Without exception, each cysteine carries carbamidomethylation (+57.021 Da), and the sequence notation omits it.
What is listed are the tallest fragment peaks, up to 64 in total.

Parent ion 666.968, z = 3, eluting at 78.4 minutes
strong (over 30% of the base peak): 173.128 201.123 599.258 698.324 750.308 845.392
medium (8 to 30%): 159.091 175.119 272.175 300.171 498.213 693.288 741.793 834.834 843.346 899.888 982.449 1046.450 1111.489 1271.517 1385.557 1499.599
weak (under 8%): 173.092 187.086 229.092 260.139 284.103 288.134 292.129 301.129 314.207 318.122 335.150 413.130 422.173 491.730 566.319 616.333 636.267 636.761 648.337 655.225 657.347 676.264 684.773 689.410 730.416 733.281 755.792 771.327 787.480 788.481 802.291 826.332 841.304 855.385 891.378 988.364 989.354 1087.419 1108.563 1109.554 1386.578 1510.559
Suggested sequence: SLLWNNCEHFVTYCR
Posterior probability: 0.99
Also possible: none
Formula: C88H127N25O25S2
Theoretical neutral mass: 1997.8876 Da
Explained intensity: 79%
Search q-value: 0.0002
From protein: Lecithin retinol acyltransferase (LRAT, O95237)
Species: Homo sapiens
Ion assignments: 173.13 -> a2; 201.12 -> b2; 750.31 -> y11++; 845.39 -> y6; 599.26 -> y4; 698.32 -> y5; 843.35 -> y12++; 982.45 -> y7; 159.09 -> immonium W; 834.83 -> y12-NH3++; 1111.49 -> y8; 693.29 -> y10++; 899.89 -> y13++; 498.21 -> y3; 741.79 -> y11-NH3++; 1271.52 -> y9; 272.18 -> int LW-CO; 175.12 -> y1; 1499.60 -> y11; 300.17 -> int LW; 1385.56 -> y10; 335.15 -> y2; 301.13 -> int WN; 491.73 -> y7++; 636.27 -> y9++; 314.21 -> b3; 684.77 -> y10-NH3++; 318.12 -> y2-NH3; 891.38 -> y13-NH3++; 229.09 -> int NN

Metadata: The biological material was derived from Homo sapiens. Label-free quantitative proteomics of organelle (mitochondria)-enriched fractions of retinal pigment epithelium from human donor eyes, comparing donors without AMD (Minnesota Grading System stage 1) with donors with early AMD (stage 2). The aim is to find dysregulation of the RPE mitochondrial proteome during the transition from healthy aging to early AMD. The sample: material: retinal pigment epithelium, organelle-enriched fraction; clinical group: early AMD (Minnesota Grading System stage 2). The proteins were cleaved with trypsin. MS used: Orbitrap Fusion Lumos.